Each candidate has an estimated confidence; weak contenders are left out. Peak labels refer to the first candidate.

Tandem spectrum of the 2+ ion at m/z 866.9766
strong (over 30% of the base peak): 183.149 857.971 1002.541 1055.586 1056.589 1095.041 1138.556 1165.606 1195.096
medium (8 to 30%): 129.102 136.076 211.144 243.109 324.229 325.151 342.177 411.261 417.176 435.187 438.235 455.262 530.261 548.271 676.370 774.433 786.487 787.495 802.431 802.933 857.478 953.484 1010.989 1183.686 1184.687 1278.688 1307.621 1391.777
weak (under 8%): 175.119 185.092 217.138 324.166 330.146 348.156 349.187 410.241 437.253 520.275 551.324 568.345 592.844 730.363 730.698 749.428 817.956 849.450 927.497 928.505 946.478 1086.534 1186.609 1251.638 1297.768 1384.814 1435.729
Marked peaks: 175.119 (y1+ +R), 1002.541 (y9+), 1165.606 (y10+ +Y), 1278.688 (y11+ +I), 1391.777 (y12+ +L), 243.109 (b2+ +QN), 342.177 (b3+ +V), 455.262 (b4+ +L), 568.345 (b5+ +I), 324.166 (b3-H2O+), 325.151 (b3-NH3+), 437.253 (b4-H2O+), 438.235 (b4-NH3+), 551.324 (b5-NH3+), 857.971 (p-H2O++), 136.076 (imm(Y))
Best candidate: QNVLIYPEMAGTLKR - 0.99
Mods: none
Monoisotopic mass: 1731.9342 Da
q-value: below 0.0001
Source protein: Efflux transporter, RND family, MFP subunit (Celly_1679, F0RAU7)
Position in protein: 97-111
Observed mass: 1731.939 Da

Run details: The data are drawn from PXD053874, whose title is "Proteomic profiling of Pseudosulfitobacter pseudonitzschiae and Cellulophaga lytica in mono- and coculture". Species listed for the study: Cellulophaga lytica and Pseudosulfitobacter pseudonitzschiae. Recorded for this sample: material: cells from agar colonies; medium: RMAR agar (1.2% agar). The peptides come from proteins digested with trypsin. The peptide ions were fragmented by HCD; the mass spectrometer was Orbitrap Exploris 480.